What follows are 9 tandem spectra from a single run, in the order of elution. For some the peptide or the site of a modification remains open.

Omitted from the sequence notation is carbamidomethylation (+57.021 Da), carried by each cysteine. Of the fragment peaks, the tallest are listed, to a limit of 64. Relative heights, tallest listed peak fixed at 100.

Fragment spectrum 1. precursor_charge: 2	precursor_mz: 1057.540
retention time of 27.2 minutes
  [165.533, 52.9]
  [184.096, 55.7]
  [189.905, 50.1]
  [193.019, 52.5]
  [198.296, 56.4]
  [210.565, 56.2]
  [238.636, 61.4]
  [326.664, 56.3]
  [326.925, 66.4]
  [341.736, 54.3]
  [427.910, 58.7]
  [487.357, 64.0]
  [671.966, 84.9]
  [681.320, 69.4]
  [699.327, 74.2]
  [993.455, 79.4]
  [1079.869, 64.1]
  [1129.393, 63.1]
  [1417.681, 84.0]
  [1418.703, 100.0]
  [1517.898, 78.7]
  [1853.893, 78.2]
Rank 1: no peptide assigned

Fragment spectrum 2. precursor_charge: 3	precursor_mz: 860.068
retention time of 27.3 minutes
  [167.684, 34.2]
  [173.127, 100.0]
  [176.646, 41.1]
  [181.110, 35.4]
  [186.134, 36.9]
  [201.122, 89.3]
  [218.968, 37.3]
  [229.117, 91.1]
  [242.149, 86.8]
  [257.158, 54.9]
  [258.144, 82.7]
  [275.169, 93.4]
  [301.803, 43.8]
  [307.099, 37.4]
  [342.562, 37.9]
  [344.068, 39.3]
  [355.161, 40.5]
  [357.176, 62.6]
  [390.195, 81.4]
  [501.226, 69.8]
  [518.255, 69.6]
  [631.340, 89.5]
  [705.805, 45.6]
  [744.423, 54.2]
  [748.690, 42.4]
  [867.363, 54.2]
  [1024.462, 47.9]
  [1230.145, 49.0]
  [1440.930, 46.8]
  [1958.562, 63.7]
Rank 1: unidentified

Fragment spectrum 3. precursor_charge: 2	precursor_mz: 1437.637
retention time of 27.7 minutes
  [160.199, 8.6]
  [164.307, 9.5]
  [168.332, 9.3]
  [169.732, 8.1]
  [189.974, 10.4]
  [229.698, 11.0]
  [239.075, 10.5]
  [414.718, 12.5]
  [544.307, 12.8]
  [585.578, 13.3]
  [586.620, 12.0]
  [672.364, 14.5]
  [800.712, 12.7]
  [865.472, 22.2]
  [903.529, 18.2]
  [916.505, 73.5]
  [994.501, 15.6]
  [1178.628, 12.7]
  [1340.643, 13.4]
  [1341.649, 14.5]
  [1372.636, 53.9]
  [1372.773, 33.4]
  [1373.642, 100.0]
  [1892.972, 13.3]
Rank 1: no peptide assigned

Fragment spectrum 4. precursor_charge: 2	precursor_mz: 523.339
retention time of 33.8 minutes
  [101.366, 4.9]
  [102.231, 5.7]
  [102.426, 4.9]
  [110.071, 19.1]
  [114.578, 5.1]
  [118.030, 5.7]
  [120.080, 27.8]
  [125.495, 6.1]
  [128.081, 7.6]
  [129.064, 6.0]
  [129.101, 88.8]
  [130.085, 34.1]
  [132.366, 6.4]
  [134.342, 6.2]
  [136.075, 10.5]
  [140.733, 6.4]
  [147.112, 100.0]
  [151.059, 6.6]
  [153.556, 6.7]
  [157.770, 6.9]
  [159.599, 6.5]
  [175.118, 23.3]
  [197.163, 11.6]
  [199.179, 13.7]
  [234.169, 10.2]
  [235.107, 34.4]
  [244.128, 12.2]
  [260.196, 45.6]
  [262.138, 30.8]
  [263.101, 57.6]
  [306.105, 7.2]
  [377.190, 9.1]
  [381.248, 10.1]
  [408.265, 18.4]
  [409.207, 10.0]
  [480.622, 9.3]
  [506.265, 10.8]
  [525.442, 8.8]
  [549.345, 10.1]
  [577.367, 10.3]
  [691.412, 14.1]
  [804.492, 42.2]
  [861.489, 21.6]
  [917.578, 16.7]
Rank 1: KLINFLGLK (95%)
Modified residues: none
Taxon: Flavobacterium johnsoniae
What each peak is:
- F immonium, 120.080
- y1-H2O, 129.101
- y1-NH3, 130.085
- y1, 147.112
- y2, 260.196
- y5, 577.367
- y6, 691.412
- y7, 804.492
- y8, 917.578

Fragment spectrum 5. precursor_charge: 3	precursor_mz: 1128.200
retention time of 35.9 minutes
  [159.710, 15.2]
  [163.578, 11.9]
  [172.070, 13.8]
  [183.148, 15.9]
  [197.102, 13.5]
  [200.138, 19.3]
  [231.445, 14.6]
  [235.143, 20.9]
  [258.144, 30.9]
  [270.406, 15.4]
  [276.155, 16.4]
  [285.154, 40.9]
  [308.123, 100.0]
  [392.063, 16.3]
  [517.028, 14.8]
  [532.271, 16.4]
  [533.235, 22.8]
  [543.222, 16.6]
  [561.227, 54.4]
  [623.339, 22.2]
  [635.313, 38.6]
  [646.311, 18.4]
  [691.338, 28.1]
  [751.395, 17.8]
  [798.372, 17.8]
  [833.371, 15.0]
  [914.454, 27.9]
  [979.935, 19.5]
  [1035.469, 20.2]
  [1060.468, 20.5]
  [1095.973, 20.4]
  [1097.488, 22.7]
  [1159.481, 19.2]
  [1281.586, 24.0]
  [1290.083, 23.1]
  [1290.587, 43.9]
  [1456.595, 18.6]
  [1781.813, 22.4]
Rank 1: SGYVGNILPLGETHYSQWTNNHYQYAIEK (90%)
Modified residues: none
Taxon: Flavobacterium johnsoniae
What each peak is:
- internal GN, 172.070
- y2-H2O, 258.144
- y2, 276.155
- internal GNI, 285.154
- b3, 308.123
- b6-NH3, 561.227
- y5, 623.339
- internal PLGETH, 635.313
- b7, 691.338
- y6, 751.395
- y7, 914.454
- y21-NH3 2+, 1281.586
- y21 2+, 1290.083
- y21 2+ iso1, 1290.587
- y14, 1781.813

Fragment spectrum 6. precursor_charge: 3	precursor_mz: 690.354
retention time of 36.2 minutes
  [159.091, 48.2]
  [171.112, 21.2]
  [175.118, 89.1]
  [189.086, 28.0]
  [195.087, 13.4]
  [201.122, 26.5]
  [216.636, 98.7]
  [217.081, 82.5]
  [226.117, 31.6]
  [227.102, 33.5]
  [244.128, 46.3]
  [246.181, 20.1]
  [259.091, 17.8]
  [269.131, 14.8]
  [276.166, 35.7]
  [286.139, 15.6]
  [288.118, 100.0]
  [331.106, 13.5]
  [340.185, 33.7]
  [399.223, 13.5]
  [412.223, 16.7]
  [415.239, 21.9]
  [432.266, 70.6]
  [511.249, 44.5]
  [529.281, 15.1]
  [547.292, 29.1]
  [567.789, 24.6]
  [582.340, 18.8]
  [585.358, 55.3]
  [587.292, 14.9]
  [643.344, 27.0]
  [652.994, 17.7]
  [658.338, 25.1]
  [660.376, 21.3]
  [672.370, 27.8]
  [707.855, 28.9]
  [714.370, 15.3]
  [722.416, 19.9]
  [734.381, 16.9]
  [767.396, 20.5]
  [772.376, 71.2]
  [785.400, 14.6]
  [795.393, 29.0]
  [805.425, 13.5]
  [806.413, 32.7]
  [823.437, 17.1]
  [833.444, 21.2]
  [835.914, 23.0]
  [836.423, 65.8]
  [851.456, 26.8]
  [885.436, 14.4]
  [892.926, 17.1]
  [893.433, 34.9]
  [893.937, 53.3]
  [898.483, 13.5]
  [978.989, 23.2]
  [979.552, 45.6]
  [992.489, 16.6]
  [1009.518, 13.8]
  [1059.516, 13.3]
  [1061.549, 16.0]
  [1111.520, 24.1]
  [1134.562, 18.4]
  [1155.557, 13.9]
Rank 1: unassigned
A peptide near this m/z would explain some peaks: LGIDKEELYWYLDTRR (3+), giving b2 171.112, y1 175.118, b4 399.223, y3 432.266, y4 547.292, y5 660.376, b7 785.400, y6 823.437, b8 898.483, y7 1009.518, b9 1061.549

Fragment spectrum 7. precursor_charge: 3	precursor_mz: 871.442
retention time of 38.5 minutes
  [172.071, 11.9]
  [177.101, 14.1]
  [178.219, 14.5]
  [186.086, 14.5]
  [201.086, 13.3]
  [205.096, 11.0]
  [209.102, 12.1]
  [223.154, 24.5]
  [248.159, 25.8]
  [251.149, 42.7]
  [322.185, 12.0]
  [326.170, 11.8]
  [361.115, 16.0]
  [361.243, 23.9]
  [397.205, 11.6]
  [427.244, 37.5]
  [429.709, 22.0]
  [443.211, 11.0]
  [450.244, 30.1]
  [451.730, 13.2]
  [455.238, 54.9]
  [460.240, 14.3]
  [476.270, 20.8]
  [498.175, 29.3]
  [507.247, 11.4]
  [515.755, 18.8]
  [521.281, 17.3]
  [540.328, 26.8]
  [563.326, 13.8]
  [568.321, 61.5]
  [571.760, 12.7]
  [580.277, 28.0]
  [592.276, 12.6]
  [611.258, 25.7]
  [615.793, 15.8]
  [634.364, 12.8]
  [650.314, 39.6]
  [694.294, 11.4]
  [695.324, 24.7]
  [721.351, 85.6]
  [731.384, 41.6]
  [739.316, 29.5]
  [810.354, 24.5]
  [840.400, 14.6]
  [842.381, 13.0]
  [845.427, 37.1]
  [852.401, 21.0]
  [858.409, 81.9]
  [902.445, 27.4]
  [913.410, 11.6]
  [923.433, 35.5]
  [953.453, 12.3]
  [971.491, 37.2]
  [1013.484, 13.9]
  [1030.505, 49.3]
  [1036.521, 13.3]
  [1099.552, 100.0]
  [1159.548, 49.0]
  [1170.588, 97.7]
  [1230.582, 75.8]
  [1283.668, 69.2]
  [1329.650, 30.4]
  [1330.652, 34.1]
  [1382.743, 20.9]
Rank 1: not identified

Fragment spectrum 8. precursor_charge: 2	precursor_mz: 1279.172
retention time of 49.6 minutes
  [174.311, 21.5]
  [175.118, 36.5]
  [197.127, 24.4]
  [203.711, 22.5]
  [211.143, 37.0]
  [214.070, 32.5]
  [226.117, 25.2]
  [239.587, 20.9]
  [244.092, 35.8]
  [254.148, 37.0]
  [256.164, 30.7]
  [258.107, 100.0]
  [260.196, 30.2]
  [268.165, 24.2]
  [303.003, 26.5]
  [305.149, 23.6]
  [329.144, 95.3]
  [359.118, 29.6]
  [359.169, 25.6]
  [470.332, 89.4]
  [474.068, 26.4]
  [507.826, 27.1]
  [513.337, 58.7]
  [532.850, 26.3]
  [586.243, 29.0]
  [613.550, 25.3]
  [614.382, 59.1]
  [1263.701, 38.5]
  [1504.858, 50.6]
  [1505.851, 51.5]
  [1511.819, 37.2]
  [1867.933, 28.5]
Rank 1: unassigned

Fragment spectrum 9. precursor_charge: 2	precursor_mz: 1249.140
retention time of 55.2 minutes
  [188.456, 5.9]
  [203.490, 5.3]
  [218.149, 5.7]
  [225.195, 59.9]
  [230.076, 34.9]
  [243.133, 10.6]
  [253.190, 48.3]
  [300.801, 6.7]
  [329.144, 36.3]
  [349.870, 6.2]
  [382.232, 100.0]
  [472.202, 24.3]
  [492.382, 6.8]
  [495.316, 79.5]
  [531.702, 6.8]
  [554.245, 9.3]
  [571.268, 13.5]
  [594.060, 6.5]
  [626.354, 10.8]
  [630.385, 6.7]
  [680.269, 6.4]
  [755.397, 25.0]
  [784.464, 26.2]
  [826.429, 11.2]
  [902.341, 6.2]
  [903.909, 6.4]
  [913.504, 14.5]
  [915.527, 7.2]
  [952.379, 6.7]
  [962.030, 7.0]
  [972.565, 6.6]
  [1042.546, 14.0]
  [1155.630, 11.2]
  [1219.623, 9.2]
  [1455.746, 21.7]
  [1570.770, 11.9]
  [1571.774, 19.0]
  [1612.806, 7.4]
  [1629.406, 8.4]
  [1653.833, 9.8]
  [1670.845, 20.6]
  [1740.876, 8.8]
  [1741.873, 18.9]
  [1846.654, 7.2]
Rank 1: no confident match

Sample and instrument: Material from Flavobacterium johnsoniae UW101 was analysed. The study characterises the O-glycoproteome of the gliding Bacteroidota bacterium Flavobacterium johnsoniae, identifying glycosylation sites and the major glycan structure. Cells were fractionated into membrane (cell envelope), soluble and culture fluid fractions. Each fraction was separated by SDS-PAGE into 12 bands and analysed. The sample: strain: UW101; material: soluble fraction; extract: SDS-PAGE gel bands, trypsin digest. The digestion used trypsin. The spectra were recorded on Orbitrap Fusion Lumos.